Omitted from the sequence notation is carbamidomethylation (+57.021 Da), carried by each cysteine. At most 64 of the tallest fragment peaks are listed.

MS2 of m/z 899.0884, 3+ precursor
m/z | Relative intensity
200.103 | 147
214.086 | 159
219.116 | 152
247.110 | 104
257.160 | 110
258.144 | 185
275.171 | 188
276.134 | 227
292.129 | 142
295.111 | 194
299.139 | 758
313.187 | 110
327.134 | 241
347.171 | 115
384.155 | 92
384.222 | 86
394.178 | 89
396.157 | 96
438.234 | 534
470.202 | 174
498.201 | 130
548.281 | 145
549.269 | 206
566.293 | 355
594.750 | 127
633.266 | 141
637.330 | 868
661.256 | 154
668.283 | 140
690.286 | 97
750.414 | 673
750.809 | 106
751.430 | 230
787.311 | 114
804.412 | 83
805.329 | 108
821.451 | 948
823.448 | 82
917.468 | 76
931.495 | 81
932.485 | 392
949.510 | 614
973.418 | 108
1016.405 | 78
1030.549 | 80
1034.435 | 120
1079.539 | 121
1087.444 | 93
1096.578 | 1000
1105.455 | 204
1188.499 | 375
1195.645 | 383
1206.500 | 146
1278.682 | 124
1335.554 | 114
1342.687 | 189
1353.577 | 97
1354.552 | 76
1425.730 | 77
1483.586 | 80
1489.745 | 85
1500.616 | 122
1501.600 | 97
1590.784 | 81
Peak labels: 275.171: y2 | 438.234: y3 | 566.293: y4 | 637.330: y5 | 750.414: y6 | 821.451: y7 | 949.510: y8 | 1096.578: y9 | 1195.645: y10 | 1342.687: y11 | 1489.745: y12 | 1590.784: y13 | 327.134: b2 | 384.155: b3 | 498.201: b5 | 661.256: b6 | 1105.455: b11 | 1206.500: b12 | 1353.577: b13 | 1500.616: b14 | 257.160: y2-H2O | 258.144: y2-NH3 | 548.281: y4-H2O | 549.269: y4-NH3 | 932.485: y8-NH3 | 1278.682: y11-CH4SO | 787.311: b8-H2O | 1016.405: b10-H2O | 1087.444: b11-H2O | 1188.499: b12-H2O | 1335.554: b13-H2O | 1483.586: b14-NH3 | 299.139: a2 | 470.202: a5 | 633.266: a6 | 200.103: internal-QA | 219.116: internal-M[Oxidation]V-CO | 247.110: internal-M[Oxidation]V | 276.134: internal-FQ | 292.129: internal-QY | 295.111: internal-FM[Oxidation] | 313.187: internal-QAL | 347.171: internal-FQA | 384.222: internal-QALA | 394.178: internal-FM[Oxidation]V | 396.157: internal-TFM[Oxidation]
Likeliest peptide: YYGGGYGSTQATFM[Oxidation]VFQALAQYQK
Match confidence: very strong
Other candidates: none found
Elemental formula: C124H175N29O37S
Monoisotopic mass: 2694.2424 Da
Matched intensity: 86%
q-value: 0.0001
Precursor neutral mass: 2694.243 Da

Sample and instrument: The sample comes from Homo sapiens. Experimental condition: material: depleted plasma; treatment: adalimumab; clinical group: axial spondyloarthritis, non-responder. Protease used: trypsin. Recorded on Q Exactive HF.